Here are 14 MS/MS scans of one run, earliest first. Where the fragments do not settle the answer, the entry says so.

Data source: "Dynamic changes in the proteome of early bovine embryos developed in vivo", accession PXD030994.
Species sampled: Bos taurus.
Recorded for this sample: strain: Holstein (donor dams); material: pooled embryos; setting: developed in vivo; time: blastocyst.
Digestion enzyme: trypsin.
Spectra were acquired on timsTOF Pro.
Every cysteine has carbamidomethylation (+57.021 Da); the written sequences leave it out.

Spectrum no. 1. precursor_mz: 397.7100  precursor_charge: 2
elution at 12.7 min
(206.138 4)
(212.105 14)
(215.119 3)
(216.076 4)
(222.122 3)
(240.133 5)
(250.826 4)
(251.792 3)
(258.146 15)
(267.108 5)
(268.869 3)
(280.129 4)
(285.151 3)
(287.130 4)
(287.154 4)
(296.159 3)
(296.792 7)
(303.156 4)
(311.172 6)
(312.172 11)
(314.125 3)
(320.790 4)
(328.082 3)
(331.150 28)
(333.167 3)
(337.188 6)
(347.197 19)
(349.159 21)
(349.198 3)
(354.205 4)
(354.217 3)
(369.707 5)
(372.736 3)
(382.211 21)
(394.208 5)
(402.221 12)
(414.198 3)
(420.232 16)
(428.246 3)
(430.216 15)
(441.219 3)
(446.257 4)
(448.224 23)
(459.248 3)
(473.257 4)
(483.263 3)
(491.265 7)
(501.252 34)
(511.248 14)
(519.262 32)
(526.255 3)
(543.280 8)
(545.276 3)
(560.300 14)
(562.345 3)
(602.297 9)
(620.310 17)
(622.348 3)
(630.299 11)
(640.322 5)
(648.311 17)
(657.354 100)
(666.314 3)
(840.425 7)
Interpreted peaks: none
Top hit: not identified
Measured neutral mass: 793.405 Da

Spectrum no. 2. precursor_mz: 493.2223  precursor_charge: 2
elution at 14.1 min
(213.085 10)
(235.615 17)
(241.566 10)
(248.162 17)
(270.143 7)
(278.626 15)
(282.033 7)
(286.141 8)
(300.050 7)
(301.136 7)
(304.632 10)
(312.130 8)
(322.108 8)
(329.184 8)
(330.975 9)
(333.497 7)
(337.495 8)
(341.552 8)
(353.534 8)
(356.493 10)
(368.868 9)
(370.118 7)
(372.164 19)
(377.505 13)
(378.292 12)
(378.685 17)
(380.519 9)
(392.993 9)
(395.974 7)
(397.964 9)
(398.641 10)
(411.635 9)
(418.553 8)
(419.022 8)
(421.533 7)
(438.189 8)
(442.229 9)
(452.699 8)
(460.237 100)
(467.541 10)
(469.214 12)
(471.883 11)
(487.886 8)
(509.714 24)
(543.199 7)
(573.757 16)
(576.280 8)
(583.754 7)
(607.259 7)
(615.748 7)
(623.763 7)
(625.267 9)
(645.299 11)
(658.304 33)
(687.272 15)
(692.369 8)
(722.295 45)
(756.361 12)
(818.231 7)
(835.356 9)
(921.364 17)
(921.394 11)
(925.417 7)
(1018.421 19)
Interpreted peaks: none
Top hit: unassigned
Measured neutral mass: 984.430 Da

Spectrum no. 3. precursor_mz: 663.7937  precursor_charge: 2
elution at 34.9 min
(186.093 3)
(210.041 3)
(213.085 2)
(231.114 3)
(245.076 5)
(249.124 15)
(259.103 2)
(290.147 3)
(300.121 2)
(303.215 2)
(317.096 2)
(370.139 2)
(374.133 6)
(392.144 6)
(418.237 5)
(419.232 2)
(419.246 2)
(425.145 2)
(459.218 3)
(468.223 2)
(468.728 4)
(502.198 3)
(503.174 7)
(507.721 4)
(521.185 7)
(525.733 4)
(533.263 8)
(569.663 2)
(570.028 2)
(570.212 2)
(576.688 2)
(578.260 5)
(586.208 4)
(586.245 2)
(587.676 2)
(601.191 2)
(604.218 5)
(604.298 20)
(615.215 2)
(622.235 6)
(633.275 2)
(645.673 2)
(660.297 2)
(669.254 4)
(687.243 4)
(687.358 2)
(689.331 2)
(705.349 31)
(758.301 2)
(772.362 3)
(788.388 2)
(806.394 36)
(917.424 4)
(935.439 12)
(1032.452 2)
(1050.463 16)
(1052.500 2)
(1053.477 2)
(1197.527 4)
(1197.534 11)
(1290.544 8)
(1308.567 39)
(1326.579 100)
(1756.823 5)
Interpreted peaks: none
Top hit: no reliable match
Measured neutral mass: 1325.573 Da

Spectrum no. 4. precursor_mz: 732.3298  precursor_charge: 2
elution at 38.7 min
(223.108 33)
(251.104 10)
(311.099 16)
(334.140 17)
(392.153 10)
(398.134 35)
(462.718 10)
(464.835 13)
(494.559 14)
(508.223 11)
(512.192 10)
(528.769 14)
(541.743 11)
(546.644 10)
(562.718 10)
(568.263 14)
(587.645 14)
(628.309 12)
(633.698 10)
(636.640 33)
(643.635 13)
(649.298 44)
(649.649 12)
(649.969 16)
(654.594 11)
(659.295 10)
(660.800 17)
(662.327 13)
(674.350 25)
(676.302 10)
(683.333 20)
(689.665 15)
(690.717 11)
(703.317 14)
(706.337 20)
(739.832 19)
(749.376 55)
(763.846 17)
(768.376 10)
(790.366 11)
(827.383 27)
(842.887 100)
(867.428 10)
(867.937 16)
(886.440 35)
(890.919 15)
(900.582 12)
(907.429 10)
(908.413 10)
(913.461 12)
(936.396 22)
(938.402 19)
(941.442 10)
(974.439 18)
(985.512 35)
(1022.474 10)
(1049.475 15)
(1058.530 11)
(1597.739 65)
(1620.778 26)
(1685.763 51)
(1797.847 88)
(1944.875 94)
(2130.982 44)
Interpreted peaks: none
Top hit: not identified
Measured neutral mass: 1462.645 Da

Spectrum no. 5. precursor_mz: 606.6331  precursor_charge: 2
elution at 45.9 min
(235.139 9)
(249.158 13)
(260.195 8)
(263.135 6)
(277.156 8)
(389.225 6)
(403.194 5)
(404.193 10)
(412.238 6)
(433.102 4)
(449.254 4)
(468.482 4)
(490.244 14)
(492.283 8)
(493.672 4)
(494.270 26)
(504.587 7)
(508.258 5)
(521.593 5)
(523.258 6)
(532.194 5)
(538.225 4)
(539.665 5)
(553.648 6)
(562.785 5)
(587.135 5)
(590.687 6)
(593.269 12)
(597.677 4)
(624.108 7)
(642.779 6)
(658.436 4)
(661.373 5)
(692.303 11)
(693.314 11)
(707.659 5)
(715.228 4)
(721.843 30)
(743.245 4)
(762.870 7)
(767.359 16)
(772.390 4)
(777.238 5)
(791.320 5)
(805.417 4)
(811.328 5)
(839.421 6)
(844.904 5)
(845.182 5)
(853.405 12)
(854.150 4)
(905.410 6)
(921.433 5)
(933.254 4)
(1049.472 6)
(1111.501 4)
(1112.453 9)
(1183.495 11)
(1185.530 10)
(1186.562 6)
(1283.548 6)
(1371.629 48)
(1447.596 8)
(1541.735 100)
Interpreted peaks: none
Top hit: no peptide assigned
Measured neutral mass: 1211.252 Da

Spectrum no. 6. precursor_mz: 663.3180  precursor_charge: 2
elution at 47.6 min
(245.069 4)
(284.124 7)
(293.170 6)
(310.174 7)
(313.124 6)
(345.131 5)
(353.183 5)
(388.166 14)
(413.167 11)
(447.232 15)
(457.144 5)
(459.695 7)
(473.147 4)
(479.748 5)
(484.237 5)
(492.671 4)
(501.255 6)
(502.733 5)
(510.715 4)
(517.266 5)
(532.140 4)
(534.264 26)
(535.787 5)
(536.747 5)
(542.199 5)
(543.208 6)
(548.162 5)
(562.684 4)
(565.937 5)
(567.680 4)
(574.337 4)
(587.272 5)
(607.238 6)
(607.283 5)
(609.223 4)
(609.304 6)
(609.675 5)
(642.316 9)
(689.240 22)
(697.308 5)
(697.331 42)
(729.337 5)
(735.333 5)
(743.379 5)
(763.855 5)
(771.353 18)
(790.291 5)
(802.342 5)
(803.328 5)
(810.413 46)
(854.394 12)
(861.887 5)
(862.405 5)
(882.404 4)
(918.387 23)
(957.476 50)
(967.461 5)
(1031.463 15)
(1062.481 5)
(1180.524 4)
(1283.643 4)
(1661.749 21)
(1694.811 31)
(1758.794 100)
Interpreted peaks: none
Top hit: not identified
Measured neutral mass: 1324.621 Da

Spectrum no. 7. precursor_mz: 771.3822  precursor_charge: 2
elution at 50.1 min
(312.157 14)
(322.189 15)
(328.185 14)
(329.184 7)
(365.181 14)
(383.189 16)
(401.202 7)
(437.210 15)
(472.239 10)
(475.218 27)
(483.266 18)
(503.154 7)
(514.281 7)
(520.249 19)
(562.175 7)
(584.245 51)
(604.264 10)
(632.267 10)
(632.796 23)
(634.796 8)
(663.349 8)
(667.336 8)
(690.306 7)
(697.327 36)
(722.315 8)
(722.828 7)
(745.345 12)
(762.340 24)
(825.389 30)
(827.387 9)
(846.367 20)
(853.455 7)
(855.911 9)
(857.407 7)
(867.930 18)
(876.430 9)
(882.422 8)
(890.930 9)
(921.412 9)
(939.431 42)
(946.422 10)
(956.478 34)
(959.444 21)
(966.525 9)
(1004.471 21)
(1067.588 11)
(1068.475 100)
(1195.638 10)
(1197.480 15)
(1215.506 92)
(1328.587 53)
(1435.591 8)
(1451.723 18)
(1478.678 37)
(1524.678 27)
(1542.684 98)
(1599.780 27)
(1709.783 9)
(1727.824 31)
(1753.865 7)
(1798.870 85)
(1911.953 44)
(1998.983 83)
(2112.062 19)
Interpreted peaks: none
Top hit: unassigned
Measured neutral mass: 1540.750 Da
Part of the spectrum fits: VDIM[Oxidation]ENQIM[Oxidation]DFR (2+, m/z 771.85): y2 322.189, b3 328.185, y4 584.245, b5 604.264, y6 825.389, b7 846.367, y7 939.431, b8 959.444, y8 1068.475, y9 1215.506

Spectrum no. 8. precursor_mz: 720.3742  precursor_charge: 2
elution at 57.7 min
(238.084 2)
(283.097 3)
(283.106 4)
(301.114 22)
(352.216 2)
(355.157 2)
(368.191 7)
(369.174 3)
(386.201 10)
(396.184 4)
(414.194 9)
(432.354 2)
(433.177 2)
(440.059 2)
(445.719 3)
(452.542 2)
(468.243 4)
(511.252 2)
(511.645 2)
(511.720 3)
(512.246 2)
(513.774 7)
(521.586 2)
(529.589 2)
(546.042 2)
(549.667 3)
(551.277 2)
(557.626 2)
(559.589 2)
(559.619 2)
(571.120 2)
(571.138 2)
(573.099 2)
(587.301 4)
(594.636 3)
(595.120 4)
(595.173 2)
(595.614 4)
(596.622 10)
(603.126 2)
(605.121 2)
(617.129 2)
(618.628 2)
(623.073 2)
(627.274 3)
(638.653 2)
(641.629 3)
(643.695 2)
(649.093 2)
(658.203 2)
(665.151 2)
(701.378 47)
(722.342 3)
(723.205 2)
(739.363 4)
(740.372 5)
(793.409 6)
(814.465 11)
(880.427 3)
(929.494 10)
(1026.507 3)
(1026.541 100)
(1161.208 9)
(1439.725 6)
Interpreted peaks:
| m/z | ion |
|---|---|
| 701.378 | y6 |
| 814.465 | y7 |
| 929.494 | y8 |
| 1026.541 | y9 |
| 513.774 | y9^2 |
| 301.114 | b3 |
| 414.194 | b4 |
| 511.252 | b5 |
| 739.363 | b7 |
| 587.301 | y5-NH3 |
| 283.106 | b3-H2O |
| 396.184 | b4-H2O |
| 722.342 | b7-NH3 |
| 386.201 | a4 |
| 1439.725 | p |
| 468.243 | IPQE internal |
| 551.277 | PDIPQ internal |
Top hit: EGNLPDIPQELSK - very likely, 90%
Backbone bonds with an ion: 5 of 12; Protein's organism: Bos taurus; Measured neutral mass: 1438.734 Da

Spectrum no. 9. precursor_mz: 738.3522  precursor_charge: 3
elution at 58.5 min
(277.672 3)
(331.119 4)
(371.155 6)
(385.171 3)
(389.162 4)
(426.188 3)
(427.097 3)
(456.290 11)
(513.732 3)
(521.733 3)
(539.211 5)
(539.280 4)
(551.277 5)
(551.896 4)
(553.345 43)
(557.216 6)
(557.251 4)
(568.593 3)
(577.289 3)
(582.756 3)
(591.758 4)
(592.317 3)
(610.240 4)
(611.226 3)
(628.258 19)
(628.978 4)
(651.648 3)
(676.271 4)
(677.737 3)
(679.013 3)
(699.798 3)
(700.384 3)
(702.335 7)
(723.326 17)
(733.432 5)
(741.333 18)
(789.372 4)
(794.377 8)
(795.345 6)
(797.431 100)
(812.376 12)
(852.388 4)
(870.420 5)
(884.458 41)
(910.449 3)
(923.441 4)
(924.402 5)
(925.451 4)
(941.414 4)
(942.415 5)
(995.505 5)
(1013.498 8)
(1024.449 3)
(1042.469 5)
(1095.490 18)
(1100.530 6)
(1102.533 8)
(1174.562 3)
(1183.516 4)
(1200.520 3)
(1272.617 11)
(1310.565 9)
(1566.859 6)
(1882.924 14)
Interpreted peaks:
| m/z | ion |
|---|---|
| 456.290 | y4 |
| 553.345 | y5 |
| 700.384 | y6 |
| 797.431 | y7 |
| 884.458 | y8 |
| 1013.498 | y9 |
| 1100.530 | y10 |
| 1272.617 | y12 |
| 1882.924 | y18 |
| 331.119 | b3 |
| 557.216 | b5 |
| 628.258 | b6 |
| 741.333 | b7 |
| 812.376 | b8 |
| 941.414 | b9 |
| 1042.469 | b10 |
| 1200.520 | b12 |
| 733.432 | y7-CH4SO |
| 995.505 | y9-H2O |
| 577.289 | y11-H2O^2 |
| 539.211 | b5-H2O |
| 610.240 | b6-H2O |
| 611.226 | b6-NH3 |
| 723.326 | b7-H2O |
| 794.377 | b8-H2O |
| 795.345 | b8-NH3 |
| 924.402 | b9-NH3 |
| 1024.449 | b10-H2O |
| 1095.490 | b11-H2O |
| 1183.516 | b12-NH3 |
| 385.171 | SPEA internal |
| 389.162 | ETAS internal |
| 942.415 | b9+i |
Top hit: ENSPEALAETASESPM[Oxidation]PPLAR - near certain, 99%
Backbone bonds with an ion: 14 of 20; Protein's organism: Bos taurus; Measured neutral mass: 2212.035 Da

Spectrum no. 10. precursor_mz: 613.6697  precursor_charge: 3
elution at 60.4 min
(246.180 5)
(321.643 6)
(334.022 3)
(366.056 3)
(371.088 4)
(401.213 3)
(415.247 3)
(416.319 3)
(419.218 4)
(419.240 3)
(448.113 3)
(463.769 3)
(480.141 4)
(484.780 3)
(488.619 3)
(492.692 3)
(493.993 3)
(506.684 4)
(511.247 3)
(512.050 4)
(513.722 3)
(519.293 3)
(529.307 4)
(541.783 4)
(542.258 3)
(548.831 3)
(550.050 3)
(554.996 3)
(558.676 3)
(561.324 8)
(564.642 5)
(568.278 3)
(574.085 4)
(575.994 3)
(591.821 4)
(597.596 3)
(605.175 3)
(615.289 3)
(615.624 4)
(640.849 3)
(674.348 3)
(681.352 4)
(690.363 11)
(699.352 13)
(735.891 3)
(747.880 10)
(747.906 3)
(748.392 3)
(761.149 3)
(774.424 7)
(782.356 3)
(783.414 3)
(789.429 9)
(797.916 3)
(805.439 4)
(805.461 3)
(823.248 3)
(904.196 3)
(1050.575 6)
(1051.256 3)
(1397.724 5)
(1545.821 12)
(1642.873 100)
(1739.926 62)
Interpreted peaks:
| m/z | ion |
|---|---|
| 246.180 | y2 |
| 561.324 | y5 |
| 690.363 | y6 |
| 789.429 | y7 |
| 1545.821 | y13 |
| 1642.873 | y14 |
| 1739.926 | y15 |
| 1050.575 | b9 |
Top hit: VPPPRDLQFVEVTDVK - very likely, 90%
Backbone bonds with an ion: 7 of 15; Protein's organism: Bos taurus; Measured neutral mass: 1837.987 Da

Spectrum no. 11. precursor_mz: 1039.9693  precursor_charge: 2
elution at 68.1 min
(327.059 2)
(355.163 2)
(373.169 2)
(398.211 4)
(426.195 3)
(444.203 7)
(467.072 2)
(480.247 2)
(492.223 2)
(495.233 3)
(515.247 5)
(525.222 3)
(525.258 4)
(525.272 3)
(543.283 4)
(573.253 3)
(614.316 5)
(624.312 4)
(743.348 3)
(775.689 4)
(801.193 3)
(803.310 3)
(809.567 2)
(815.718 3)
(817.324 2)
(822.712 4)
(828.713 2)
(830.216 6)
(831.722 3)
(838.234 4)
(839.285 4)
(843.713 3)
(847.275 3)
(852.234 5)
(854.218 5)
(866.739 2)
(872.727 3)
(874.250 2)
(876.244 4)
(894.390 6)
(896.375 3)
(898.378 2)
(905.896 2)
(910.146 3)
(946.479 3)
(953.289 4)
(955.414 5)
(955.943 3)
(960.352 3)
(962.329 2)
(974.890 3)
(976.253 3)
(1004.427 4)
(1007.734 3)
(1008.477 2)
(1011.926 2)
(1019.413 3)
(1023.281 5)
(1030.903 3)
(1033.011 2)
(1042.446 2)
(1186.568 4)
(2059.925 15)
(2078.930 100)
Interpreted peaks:
| m/z | ion |
|---|---|
| 492.223 | y4 |
| 894.390 | y7 |
| 444.203 | b5 |
| 543.283 | b6 |
| 614.316 | b7 |
| 743.348 | b8 |
| 426.195 | b5-H2O |
| 525.272 | b6-H2O |
| 2078.930 | p |
Top hit: AVGDTVAEDEVVCEIETDK - very likely, 90%
Backbone bonds with an ion: 6 of 18; Protein's organism: Bos taurus; Measured neutral mass: 2077.924 Da

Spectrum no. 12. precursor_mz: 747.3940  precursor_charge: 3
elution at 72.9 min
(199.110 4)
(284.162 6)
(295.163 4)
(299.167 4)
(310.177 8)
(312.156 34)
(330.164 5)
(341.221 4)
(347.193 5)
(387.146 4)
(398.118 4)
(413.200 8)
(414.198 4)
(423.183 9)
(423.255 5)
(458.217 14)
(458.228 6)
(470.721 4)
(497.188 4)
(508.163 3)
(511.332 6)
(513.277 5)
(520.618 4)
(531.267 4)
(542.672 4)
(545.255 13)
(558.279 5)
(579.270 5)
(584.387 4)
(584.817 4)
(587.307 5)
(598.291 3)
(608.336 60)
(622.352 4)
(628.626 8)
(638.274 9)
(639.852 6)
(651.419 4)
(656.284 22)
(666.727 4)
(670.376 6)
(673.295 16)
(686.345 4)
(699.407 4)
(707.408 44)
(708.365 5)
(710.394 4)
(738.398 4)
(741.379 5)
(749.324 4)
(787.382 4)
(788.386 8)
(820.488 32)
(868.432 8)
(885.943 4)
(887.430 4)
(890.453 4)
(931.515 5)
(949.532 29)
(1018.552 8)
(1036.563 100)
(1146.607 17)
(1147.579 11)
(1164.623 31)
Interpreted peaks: none
Top hit: unknown
Measured neutral mass: 2239.160 Da

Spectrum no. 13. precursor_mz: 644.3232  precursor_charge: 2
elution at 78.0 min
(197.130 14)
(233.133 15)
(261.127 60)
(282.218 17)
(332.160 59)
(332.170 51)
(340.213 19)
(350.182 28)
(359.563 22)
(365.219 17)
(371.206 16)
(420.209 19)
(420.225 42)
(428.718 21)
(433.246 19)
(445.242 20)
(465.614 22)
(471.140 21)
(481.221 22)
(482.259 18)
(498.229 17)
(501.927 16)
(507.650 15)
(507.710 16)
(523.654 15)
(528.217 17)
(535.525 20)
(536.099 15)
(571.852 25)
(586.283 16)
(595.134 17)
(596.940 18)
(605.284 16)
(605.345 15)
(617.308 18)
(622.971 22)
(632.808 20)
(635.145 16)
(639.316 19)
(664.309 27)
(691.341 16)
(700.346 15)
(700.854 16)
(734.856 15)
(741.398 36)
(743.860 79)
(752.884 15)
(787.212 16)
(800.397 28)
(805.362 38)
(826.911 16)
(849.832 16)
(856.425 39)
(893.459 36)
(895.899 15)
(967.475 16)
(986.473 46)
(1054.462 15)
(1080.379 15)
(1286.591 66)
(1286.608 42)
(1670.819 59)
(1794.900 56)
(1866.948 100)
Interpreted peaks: none
Top hit: not identified
Measured neutral mass: 1286.632 Da

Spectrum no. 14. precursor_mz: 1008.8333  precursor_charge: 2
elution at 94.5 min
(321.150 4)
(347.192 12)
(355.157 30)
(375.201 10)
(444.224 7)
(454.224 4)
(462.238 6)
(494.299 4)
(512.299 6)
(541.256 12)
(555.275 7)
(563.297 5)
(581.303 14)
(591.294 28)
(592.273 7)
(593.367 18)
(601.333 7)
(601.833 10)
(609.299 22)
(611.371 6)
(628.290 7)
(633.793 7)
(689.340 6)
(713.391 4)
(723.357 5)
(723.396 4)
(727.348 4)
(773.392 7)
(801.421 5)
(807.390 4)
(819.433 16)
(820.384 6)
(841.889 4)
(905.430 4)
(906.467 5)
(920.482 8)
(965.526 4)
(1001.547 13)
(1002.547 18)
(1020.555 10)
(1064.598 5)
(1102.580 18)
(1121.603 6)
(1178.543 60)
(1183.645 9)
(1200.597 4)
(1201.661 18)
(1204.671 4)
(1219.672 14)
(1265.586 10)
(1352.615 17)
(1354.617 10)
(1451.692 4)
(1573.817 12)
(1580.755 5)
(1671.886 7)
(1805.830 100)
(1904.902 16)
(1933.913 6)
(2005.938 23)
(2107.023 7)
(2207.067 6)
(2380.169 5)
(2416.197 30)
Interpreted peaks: none
Top hit: unidentified
Measured neutral mass: 2015.652 Da